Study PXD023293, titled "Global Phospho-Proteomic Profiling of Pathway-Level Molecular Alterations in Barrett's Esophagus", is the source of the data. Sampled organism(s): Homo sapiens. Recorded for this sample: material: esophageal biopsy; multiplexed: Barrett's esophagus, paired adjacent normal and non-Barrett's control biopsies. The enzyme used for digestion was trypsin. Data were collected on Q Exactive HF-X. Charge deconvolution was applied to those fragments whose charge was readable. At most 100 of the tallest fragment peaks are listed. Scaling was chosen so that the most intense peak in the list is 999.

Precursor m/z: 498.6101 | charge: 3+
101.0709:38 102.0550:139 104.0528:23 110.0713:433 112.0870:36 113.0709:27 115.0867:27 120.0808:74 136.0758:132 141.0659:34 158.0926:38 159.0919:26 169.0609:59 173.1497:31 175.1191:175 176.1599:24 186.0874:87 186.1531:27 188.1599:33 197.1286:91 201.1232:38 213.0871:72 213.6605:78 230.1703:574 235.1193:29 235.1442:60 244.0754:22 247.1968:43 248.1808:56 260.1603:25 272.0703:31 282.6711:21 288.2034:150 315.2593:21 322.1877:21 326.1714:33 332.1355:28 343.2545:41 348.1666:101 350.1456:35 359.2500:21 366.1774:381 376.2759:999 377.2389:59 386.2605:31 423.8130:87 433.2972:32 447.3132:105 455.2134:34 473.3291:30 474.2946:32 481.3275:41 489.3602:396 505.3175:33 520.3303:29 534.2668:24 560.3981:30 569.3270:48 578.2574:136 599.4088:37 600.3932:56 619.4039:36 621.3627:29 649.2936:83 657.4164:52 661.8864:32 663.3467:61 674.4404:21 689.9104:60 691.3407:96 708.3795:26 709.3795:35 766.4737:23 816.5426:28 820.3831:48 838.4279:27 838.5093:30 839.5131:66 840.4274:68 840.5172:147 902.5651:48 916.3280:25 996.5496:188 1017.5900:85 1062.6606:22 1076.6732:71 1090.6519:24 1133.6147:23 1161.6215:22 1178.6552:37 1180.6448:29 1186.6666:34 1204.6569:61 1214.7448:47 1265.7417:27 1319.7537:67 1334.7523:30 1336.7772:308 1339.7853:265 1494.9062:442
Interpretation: DLHPDLEGQLK[TMT6plex] - confident
Modifications: a TMT 6/10/11-plex tag on K11
Precursor mass error: -0.3 ppm
Intensity explained: 44%
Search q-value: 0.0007
Taxon: Homo sapiens
Neutral mass: 1492.808 Da
Order taken from the database: D1-H3, P4-D5, G8-Q9
Explained peaks: 101.0709 Q immonium | 102.0550 E immonium | 110.0713 H immonium | 201.1232 a2 | 230.1703 tag ion | 326.1714 int(PDL) | 348.1666 b3-H2O | 350.1456 int(HPD) | 359.2500 y1-NH3 | 366.1774 b3 | 376.2759 y1 | 455.2134 int(PDLE) | 489.3602 y2 | 578.2574 b5 | 599.4088 y3-H2O | 600.3932 y3-NH3 | 657.4164 y4-NH3 | 663.3467 a6 | 674.4404 y4 | 691.3407 b6 | 820.3831 b7